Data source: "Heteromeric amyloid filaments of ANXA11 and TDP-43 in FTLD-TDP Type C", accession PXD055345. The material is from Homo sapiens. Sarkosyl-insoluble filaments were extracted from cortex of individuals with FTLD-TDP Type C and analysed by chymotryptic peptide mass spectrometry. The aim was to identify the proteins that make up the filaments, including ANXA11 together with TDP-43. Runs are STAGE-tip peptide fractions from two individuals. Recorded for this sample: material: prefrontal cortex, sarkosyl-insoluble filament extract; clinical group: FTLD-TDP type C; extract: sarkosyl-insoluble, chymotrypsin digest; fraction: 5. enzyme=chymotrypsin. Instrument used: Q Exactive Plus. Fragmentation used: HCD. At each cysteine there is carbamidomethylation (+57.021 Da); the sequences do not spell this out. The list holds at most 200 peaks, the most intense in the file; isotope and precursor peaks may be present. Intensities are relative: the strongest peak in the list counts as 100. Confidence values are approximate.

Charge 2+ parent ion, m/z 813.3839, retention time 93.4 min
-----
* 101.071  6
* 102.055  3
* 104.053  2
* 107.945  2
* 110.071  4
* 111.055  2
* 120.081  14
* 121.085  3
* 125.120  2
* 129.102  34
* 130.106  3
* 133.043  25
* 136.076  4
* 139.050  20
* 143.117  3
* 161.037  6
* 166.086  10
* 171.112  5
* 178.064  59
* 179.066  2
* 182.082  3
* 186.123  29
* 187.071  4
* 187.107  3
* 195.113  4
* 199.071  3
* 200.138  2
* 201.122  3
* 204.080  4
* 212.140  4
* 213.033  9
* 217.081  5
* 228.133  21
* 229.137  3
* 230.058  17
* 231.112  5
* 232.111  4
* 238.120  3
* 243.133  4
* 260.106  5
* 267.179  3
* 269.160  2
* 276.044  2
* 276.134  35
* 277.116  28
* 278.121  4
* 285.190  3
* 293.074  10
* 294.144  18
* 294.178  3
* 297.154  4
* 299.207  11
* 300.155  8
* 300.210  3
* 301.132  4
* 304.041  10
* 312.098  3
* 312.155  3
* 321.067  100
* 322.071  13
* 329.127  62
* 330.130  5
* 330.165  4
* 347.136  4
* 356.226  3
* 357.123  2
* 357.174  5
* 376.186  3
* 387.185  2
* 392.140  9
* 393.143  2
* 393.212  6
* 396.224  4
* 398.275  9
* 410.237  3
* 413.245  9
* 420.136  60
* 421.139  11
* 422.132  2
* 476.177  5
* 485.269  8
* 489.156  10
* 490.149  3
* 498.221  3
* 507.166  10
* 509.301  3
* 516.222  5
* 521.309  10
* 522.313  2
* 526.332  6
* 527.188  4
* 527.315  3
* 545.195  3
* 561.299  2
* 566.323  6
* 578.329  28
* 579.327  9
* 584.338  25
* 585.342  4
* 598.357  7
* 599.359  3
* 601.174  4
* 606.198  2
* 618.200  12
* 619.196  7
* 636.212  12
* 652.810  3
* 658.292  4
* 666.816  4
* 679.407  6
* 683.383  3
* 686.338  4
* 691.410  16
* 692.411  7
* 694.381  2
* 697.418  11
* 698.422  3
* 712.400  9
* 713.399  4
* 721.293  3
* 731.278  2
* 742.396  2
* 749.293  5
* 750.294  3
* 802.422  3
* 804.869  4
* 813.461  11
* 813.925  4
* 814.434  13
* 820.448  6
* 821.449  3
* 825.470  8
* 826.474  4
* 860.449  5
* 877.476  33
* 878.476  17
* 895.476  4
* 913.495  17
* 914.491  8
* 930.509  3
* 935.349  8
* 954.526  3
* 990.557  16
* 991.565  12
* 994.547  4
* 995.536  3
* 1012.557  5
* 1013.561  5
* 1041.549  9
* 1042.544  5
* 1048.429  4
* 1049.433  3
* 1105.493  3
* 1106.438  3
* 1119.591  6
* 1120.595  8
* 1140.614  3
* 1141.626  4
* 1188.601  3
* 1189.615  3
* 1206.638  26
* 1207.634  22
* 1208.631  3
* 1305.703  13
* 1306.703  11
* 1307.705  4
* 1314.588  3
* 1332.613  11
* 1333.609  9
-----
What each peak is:
Imm-Q	101.071
Imm-E	102.055
Imm-F	120.081
Imm-F isotope	121.085
a1+	133.043
internal LG-CO	143.117
y1+	166.086
internal LG	171.112
internal GK	186.123
internal GE	187.071
internal VS	187.107
internal SE-H2O	199.071
internal VQ-CO	200.138
internal SE	217.081
internal VQ	228.133
internal VQ isotope	229.137
internal CV-CO	232.111
internal EL	243.133
internal CV	260.106
y2-H2O+	276.134
y2-NH3+	277.116
y2-NH3+ isotope	278.121
internal GKV	285.190
a2+	293.074
y2+	294.144
internal LGK	299.207
internal ELG	300.155
internal LGK isotope	300.210
internal SEL-H2O	312.155
b2+	321.067
b2+ isotope	322.071
internal CVS-H2O	329.127
internal CVS-H2O isotope	330.130
internal SEL	330.165
internal CVS	347.136
internal KVQ	356.226
internal GELG	357.174
y3-NH3+	376.186
internal SELG	387.185
a3+	392.140
a3+ isotope	393.143
y3+	393.212
internal LGKV	398.275
b3+	420.136
b3+ isotope	421.139
internal CVSE	476.177
b4-H2O+	489.156
b4+	507.166
y4+	521.309
y4+ isotope	522.313
y5-NH3+	561.299
y5+	578.329
y5+ isotope	579.327
b5-H2O+	618.200
b5+	636.212
b12++	666.816
y6+	691.410
y6+ isotope	692.411
b6-H2O+	731.278
b6+	749.293
b6+ isotope	750.294
p-NH3++	804.869
y7+	820.448
y7+ isotope	821.449
y8-NH3+	860.449
y8+	877.476
y8+ isotope	878.476
b8+	935.349
y9+	990.557
y9+ isotope	991.565
b9+	1048.429
b9+ isotope	1049.433
y10+	1119.591
y10+ isotope	1120.595
y11+	1206.638
y11+ isotope	1207.634
y11+ 2nd isotope	1208.631
y12+	1305.703
y12+ isotope	1306.703
y12+ 2nd isotope	1307.705
b12+	1332.613
b12+ isotope	1333.609
Proposed sequence: CCVSELGELGKVQF
Match confidence: almost certain
Modifications: only the fixed ones
Explained intensity: 64%
Cleavages seen: 12 of 13
Protein's organism: Homo sapiens
Precursor neutral mass: 1624.753 Da
Order taken from the database: none